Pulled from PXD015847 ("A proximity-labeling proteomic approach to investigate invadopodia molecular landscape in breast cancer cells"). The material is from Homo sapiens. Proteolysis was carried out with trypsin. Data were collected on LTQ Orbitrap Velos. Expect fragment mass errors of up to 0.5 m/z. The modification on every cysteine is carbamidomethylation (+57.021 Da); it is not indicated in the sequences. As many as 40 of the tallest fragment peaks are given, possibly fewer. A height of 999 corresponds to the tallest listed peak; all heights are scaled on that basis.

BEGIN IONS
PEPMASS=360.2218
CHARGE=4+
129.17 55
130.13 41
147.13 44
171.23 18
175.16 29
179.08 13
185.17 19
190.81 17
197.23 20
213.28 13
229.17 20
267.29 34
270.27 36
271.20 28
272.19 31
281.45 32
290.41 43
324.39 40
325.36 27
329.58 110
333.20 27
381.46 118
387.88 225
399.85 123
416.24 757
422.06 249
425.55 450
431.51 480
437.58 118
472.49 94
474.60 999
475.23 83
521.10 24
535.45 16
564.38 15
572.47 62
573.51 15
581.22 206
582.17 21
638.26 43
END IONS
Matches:
1. HSVTRVLTQRLK | 85%
Modifications: none; Molecular formula: C62H112N22O17; Precursor error: +0.4 ppm; Cleavages seen: 2 of 11; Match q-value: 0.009; Protein match: Dynein axonemal heavy chain 5 (DNAH5, Q8TE73); Order not fixed by the main ion series: H1-Q9, R10-L11
Assignments: y1-H2O 129.17 | y1 147.13 | a2 197.23 | y3 416.24 | b11+++ 431.51